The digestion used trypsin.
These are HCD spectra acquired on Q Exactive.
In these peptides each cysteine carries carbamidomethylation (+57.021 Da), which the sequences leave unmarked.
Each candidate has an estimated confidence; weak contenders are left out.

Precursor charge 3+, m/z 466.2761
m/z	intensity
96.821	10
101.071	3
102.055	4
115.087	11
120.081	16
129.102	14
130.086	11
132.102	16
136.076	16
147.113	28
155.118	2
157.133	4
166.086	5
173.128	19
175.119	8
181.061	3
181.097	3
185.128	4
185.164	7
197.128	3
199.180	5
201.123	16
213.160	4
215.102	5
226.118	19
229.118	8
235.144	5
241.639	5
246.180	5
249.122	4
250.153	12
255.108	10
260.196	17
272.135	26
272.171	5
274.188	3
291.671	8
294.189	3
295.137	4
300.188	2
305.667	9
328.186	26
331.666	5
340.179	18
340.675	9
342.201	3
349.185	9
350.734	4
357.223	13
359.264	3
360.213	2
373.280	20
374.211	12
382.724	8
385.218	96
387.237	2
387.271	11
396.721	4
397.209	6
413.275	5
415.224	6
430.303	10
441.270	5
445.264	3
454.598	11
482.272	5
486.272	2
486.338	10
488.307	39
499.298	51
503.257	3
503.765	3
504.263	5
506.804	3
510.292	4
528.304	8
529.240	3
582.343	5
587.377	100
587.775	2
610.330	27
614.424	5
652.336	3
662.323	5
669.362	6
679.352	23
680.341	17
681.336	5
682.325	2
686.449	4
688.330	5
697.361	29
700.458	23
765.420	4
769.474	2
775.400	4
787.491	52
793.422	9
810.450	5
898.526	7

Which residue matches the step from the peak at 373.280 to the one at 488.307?
The distance between the peaks is 115.027, which fits the residue mass of aspartate (D), 115.027.

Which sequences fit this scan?
DRIPQSLVDLLK
ID confidence: near certain, 99%
Other candidates: n/a

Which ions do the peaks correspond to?
101.071 -> imm Q, 129.102 -> y1-H2O, 130.086 -> y1-NH3, 147.113 -> y1, 173.128 -> internal-SL-CO, 185.164 -> internal-LV-CO, 201.123 -> internal-SL, 213.160 -> internal-LV, 215.102 -> internal-VD, 226.118 -> internal-PQ, 229.118 -> internal-DL, 241.639 -> b4^2, 255.108 -> b2-NH3, 260.196 -> y2, 272.135 -> b2, 294.189 -> y5^2, 305.667 -> b5^2, 328.186 -> internal-LVD, 340.179 -> b6-H2O^2, 342.201 -> internal-DLL, 349.185 -> b6^2, 350.734 -> y6^2, 357.223 -> a3, 373.280 -> y3, 385.218 -> b3, 396.721 -> b7-H2O^2, 397.209 -> b7-NH3^2, 441.270 -> internal-LVDL, 482.272 -> b4, 488.307 -> y4, 503.765 -> b9-H2O^2, 504.263 -> b9-NH3^2, 506.804 -> y9^2, 587.377 -> y5, 610.330 -> b5, 669.362 -> a6, 679.352 -> b6-H2O, 680.341 -> b6-NH3, 697.361 -> b6, 700.458 -> y6, 769.474 -> y7-H2O, 787.491 -> y7, 793.422 -> b7-NH3, 810.450 -> b7, 898.526 -> y8-NH3